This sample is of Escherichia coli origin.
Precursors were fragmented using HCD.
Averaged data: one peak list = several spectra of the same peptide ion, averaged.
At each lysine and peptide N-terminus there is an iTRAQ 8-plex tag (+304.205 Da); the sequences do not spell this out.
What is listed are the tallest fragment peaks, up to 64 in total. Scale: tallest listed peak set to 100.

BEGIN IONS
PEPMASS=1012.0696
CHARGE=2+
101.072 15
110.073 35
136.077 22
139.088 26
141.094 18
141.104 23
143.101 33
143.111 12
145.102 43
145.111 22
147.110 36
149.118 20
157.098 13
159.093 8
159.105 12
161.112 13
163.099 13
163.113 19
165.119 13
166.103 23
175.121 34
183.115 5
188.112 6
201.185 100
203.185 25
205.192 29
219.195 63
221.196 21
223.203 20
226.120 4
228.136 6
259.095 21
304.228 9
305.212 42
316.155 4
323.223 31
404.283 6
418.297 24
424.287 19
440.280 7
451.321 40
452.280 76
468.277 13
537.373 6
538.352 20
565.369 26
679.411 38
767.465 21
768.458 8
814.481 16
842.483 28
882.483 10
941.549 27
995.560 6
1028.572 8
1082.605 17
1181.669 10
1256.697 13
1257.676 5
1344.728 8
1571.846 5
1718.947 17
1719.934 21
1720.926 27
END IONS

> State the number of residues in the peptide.
It has 12 residues.

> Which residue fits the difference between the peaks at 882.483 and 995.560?
For a gap of 113.077, the match is leucine or isoleucine (L/I), with residue mass 113.084.

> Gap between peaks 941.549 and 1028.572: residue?
The two peaks differ by 87.023; this matches serine (S), residue mass 87.032.

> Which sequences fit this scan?
  FLNYVSLDTQSK 99%

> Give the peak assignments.
451.321 → y1
538.352 → y2
767.465 → y4
882.483 → y5
995.560 → y6
1082.605 → y7
1181.669 → y8
1344.728 → y9
1571.846 → y11
452.280 → b1
565.369 → b2
679.411 → b3
842.483 → b4
941.549 → b5
1028.572 → b6
1256.697 → b8
424.287 → a1
537.373 → a2
814.481 → a4
316.155 → internal-SLD
101.072 → immonium Q
136.077 → immonium Y
305.212 → whole tag
768.458 → y4 M+1

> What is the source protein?
Peptidase T (pepT, P29745), residues 8 to 19.

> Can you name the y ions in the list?
y1, y2, y4, y5, y6, y7, y8, y9 and y11.

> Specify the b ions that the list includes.
b1, b2, b3, b4, b5, b6 and b8.

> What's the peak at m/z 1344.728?
The signal at m/z 1344.728 corresponds to y9, namely the last 9 residues (YVSLDTQSK), charge 1+.